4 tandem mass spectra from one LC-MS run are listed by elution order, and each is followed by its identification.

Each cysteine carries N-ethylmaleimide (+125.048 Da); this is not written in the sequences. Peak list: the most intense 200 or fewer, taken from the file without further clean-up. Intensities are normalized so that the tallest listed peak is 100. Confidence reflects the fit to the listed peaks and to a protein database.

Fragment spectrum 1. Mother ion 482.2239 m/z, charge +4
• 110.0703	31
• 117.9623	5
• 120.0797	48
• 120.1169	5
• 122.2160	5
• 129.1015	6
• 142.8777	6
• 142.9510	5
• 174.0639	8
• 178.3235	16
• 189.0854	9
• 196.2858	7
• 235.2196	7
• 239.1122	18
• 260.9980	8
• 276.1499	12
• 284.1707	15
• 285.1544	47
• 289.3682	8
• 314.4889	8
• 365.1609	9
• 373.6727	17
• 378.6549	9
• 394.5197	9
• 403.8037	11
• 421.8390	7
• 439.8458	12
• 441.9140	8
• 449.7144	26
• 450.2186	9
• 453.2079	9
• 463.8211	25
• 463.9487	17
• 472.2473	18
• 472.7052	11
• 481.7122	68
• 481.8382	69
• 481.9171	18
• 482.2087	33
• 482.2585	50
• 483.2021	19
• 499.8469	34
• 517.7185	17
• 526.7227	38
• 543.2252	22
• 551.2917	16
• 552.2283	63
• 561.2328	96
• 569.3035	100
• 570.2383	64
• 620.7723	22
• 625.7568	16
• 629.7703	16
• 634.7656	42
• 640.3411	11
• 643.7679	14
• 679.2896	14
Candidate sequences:
  HTVDSSSHNSSFAPSTHK	high
Interpreted peaks:
110.0703  Imm-H
120.0797  Imm-F
129.1015  y1-H2O
189.0854  internal ST
239.1122  b2
276.1499  y5-H2O++
284.1707  y2
285.1544  y5++
453.2079  b4
472.2473  y4
517.7185  b10-H2O++
526.7227  b10++
551.2917  y5-H2O
561.2328  b11-H2O++
569.3035  y5
570.2383  b11++
634.7656  b12-H2O++
640.3411  y6
643.7679  b12++
679.2896  b13++

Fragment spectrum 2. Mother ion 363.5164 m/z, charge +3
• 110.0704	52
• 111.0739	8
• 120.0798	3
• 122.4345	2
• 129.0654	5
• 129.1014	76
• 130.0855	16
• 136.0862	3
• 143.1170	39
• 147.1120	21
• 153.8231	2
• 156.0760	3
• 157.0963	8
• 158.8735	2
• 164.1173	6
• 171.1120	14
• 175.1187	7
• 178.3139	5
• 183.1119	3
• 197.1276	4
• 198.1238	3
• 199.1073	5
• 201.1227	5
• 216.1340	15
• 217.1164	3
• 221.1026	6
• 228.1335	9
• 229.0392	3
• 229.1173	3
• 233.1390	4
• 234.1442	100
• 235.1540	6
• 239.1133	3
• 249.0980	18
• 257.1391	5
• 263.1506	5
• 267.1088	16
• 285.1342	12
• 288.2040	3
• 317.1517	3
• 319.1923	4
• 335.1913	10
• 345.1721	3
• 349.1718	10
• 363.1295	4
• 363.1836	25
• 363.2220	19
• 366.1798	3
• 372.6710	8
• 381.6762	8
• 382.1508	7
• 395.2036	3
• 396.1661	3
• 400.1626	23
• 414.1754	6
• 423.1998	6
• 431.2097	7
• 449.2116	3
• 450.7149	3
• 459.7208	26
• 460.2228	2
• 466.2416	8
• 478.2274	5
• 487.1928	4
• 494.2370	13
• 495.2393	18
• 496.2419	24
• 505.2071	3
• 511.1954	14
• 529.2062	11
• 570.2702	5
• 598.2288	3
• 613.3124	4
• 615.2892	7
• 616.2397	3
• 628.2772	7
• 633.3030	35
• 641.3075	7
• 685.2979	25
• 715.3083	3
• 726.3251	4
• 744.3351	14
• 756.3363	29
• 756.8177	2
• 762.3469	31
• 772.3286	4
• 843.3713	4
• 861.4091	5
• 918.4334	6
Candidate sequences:
  VAGVEHFDSK	very high
Interpreted peaks:
110.0704  Imm-H
111.0739  Imm-H 13C
120.0798  Imm-F
129.0654  internal AG
129.1014  y1-H2O
130.0855  y1-NH3
143.1170  a2
147.1120  y1
157.0963  internal GV
171.1120  b2
201.1227  internal VE-CO
216.1340  y2-H2O
217.1164  y2-NH3
228.1335  b3
229.1173  internal VE
234.1442  y2
239.1133  internal EH-CO
249.0980  internal EH-H2O
257.1391  internal HF-CO
267.1088  internal EH
285.1342  internal HF
317.1517  y5++
349.1718  y3
366.1798  internal VEH
372.6710  y6-H2O++
381.6762  y6++
396.1661  internal EHF-H2O
400.1626  internal HFD
414.1754  internal EHF
423.1998  internal GVEH
431.2097  y7++
450.7149  y8-H2O++
459.7208  y8++
460.2228  y8++ 13C
478.2274  y4-H2O
487.1928  internal HFDS
495.2393  y9++
496.2419  y4
529.2062  internal EHFD
615.2892  y5-H2O
633.3030  y5
744.3351  y6-H2O
762.3469  y6
861.4091  y7
918.4334  y8

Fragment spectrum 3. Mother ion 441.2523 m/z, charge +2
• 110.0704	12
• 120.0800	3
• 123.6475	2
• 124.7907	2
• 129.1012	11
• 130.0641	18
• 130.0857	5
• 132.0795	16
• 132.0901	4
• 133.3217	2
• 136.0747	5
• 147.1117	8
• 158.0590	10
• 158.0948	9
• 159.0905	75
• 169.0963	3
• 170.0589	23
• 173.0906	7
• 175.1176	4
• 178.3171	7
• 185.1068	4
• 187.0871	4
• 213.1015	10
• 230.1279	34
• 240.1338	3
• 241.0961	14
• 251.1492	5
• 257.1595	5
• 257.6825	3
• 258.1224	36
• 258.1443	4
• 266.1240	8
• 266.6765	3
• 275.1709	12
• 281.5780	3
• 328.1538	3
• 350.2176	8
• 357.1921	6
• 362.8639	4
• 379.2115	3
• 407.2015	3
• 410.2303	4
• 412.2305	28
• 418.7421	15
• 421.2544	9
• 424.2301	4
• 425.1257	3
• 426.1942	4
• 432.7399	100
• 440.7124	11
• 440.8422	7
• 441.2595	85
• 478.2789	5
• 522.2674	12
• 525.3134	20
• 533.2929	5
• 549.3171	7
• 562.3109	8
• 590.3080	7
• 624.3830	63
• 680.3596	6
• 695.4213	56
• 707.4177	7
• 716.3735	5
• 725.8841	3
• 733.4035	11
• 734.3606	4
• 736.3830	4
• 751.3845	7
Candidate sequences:
  WAVIHQK	very high
Interpreted peaks:
110.0704  Imm-H
129.1012  y1-H2O
130.0857  y1-NH3
147.1117  y1
159.0905  Imm-W
230.1279  a2
251.1492  internal IH
257.1595  y2-H2O
258.1224  b2
258.1443  y2-NH3
266.1240  internal HQ
275.1709  y2
350.2176  internal VIH
357.1921  b3
379.2115  internal IHQ
412.2305  y3
421.2544  internal AVIH
432.7399  prec-NH3++
478.2789  internal VIHQ
525.3134  y4
624.3830  y5
695.4213  y6

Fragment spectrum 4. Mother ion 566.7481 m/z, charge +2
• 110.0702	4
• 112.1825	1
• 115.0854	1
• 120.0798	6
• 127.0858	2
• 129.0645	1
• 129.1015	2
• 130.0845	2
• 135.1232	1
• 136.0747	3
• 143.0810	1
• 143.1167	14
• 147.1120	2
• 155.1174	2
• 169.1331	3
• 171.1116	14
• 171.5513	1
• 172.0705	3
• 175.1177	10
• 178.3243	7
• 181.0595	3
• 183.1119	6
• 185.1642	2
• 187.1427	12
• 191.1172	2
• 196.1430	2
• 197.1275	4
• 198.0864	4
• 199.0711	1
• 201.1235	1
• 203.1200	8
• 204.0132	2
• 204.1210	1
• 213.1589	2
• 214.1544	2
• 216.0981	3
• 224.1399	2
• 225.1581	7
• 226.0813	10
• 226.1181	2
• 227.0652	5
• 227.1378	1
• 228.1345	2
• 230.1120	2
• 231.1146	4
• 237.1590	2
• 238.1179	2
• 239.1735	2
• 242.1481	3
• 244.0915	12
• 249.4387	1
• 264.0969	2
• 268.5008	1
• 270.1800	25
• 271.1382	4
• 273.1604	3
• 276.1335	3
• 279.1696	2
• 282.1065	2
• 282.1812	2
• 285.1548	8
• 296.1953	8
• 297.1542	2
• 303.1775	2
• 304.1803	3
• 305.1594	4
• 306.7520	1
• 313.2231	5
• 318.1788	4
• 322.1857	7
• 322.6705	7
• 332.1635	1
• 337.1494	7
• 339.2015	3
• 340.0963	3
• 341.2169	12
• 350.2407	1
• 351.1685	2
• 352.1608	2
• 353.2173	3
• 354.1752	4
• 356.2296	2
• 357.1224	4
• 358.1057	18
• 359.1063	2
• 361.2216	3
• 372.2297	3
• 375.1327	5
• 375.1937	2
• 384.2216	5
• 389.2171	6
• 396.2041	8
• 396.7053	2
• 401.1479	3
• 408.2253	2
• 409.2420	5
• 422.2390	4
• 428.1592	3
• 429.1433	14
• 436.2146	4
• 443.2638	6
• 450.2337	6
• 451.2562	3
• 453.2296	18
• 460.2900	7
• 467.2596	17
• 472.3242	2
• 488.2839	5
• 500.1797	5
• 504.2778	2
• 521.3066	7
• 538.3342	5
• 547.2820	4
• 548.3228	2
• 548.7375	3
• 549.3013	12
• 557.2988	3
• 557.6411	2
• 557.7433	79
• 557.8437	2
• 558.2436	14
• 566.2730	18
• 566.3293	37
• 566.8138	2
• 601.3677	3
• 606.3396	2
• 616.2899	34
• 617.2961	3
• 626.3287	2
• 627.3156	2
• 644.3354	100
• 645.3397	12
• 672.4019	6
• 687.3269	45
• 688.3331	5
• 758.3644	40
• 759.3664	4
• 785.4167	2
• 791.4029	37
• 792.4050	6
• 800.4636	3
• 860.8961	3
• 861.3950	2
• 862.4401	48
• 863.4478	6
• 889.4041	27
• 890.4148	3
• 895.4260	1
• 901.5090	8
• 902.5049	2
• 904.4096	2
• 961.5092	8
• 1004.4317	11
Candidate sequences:
  QDMAAYMFR	very high
Interpreted peaks:
120.0798  Imm-F
136.0747  Imm-Y
175.1177  y1
216.0981  a2
226.0813  b2-H2O
227.0652  b2-NH3
244.0915  b2
305.1594  y2-NH3
322.1857  y2
357.1224  b3-H2O
358.1057  b3-NH3
359.1063  b3-NH3 13C
375.1327  b3
428.1592  b4-H2O
429.1433  b4-NH3
453.2296  y3
500.1797  b5-NH3
557.7433  prec-H2O++
558.2436  prec-H2O++ 13C
616.2899  y4
617.2961  y4 13C
687.3269  y5
688.3331  y5 13C
758.3644  y6
759.3664  y6 13C
889.4041  y7
890.4148  y7 13C
1004.4317  y8

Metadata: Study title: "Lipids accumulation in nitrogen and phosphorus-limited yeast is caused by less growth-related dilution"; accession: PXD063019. The study's record names Yarrowia lipolytica and Rhodotorula toruloides. Conditions of this sample: strain: IFO0880; material: cells; method: label-free data-dependent acquisition, Orbitrap Fusion Lumos. Proteins were proteolysed with trypsin. Tandem mass spectra were obtained by HCD.